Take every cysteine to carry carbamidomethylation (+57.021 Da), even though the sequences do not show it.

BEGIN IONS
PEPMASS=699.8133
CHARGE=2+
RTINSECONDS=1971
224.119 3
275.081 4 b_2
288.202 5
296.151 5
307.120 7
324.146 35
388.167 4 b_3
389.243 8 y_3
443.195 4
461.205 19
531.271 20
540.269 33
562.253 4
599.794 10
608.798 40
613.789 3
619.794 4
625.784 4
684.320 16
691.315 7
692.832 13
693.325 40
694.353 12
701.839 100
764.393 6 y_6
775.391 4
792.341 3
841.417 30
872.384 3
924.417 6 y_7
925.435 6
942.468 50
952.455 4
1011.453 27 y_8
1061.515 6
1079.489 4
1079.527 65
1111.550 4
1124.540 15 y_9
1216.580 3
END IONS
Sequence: NCISCNNFIEK
Confidence: 90%
Error: +3.8 ppm | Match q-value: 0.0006 | Stretches of unproven order: N1-C2, N6-F8, I9-K11

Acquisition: Species sampled: Adineta vaga. Sample details: material: whole animal soluble protein extract. Protein cleavage by trypsin. The peptides were measured on timsTOF Pro.